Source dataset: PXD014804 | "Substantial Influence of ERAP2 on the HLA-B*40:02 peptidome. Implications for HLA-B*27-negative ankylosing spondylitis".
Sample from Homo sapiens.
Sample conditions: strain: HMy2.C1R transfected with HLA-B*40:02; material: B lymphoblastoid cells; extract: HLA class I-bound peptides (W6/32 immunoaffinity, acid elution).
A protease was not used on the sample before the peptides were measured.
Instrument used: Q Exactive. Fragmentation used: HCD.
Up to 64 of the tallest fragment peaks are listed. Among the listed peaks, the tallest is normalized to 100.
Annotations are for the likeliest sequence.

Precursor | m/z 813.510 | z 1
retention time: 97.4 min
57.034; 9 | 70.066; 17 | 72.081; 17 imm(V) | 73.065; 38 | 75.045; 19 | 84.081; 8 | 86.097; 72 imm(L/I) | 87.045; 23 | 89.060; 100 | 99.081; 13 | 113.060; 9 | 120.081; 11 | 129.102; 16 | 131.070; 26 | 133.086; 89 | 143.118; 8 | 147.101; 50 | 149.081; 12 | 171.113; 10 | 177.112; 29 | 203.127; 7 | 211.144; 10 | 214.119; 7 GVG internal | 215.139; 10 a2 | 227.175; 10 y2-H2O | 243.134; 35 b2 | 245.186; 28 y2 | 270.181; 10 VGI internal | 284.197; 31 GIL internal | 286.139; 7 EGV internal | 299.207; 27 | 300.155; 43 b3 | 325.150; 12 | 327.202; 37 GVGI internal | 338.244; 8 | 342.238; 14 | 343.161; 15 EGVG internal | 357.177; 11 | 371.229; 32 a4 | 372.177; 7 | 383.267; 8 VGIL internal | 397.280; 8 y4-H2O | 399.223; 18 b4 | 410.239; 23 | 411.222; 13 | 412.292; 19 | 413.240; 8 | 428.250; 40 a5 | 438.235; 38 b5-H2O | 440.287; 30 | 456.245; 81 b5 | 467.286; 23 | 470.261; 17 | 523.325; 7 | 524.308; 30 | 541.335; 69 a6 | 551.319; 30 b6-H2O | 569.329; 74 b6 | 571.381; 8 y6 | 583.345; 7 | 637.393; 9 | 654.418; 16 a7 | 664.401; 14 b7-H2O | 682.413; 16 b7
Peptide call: IEGVGILL, 0.99
Modifications: none; Calculated monoisotopic mass: 812.5008 Da; Explained intensity: 50%; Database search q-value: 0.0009; Source protein: Mitochondrial import inner membrane translocase subunit Tim17-B (TIMM17B, O60830); Observed mass: 812.503 Da